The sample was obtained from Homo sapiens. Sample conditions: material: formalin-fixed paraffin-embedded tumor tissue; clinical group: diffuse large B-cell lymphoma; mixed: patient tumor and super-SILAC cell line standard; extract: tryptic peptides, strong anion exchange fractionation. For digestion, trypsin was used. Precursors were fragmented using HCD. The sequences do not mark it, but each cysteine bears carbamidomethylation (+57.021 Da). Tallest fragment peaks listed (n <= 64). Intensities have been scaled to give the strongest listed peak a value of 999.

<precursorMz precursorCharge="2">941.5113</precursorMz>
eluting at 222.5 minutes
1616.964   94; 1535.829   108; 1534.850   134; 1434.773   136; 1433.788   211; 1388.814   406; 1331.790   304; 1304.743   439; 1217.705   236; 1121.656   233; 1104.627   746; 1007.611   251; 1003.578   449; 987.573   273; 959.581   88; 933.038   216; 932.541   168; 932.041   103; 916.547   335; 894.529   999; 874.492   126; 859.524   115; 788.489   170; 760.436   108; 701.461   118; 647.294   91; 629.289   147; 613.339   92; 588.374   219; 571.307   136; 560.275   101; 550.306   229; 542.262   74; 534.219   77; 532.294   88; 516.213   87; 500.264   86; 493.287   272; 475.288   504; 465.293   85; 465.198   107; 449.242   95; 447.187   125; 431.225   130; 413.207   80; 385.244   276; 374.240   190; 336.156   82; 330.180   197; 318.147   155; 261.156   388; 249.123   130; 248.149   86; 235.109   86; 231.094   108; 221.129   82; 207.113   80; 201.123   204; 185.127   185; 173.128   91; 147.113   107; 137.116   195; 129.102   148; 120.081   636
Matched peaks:
  147.113 y1+ +K
  261.156 y2+ +N
  374.240 y3+ +L
  475.288 y4+ +T
  588.374 y5+ +L
  701.461 y6+ +L
  788.489 y7+ +S
  859.524 y8+ +A
  916.547 y9+ +G
  1003.578 y10+ +S
  1104.627 y11+ +T
  1217.705 y12+ +L
  1304.743 y13+ +S
  1433.788 y14+ +E
  201.123 b2+ +LS
  449.242 b4+ +FT
  129.102 y1-H2O+
  493.287 y10-H2O++
  330.180 b3-H2O+
  431.225 b4-H2O+
  560.275 b5-H2O+
  173.128 a2+
  207.113 internal SF-CO
  221.129 internal FT-CO
  235.109 internal SF
  249.123 internal FT
  318.147 internal SFT-H2O
  336.156 internal SFT
  385.244 internal ASLL
  465.198 internal SFTE
  120.081 imm(F)
Ranked matches: {"LSFTESLTSGASLLTLNK": 0.99}
Chemical formula: C83H140N20O29; Theoretical neutral mass: 1881.0095 Da; Precursor mass error: -0.8 ppm; From protein: Nuclear factor NF-kappa-B p105 subunit (NFKB1, P19838); Protein positions: 936-953; Species: Homo sapiens